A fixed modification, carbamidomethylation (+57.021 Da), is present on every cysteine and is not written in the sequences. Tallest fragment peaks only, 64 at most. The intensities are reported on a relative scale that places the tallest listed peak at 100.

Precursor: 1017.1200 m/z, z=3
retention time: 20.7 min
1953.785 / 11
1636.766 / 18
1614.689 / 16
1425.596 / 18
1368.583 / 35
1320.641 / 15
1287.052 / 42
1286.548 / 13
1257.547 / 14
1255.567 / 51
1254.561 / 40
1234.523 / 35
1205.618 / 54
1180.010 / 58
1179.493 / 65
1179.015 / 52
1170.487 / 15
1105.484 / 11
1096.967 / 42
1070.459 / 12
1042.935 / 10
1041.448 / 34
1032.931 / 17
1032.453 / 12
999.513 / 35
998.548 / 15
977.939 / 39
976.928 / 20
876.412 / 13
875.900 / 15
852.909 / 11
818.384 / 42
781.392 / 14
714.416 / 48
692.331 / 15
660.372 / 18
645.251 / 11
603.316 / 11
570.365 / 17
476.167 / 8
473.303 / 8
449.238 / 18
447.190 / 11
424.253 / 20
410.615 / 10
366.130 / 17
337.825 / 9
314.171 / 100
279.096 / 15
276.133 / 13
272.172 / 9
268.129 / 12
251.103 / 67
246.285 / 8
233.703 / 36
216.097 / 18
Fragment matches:
y4 473.303
y5 570.365
y7 714.416
y11 1205.618
y11 2+ 603.316
y12 1320.641
y15 2+ 818.384
y16 2+ 875.900
y18 2+ 976.928
y19 2+ 1041.448
y20 2+ 1105.484
y21 2+ 1179.015
y23 2+ 1286.548
y25 2+ 1425.596
b3 314.171
b6 692.331
y19-H2O 2+ 1032.453
y19-NH3 2+ 1032.931
y20-NH3 2+ 1096.967
y21-NH3 2+ 1170.487
y22-NH3 2+ 1234.523
int(SQ) 216.097
int(YS) 251.103
int(QF) 276.133
int(DY) 279.096
int(DYS) 366.130
int(PPTK) 424.253
y23 2+ iso1 1287.052
Candidate sequences:
  VVDYSQFQESDDADEDYGRDSGPPTKK selected as M+1 (highly likely, 90%)
Molecular formula: C129H190N34O52; Monoisotopic mass: 3047.3268 Da; Explained intensity: 56%; Cleavages seen: 14 of 26; Taxon: Homo sapiens

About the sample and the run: organism=Homo sapiens. Sample details: material: lung tissue; clinical group: lung squamous cell carcinoma tumor; method: label-free LC-MS/MS, Q Exactive, basic reversed-phase fractionation; fraction: bRPLC fraction 03. Cleavage enzyme: trypsin. Precursors were fragmented using HCD.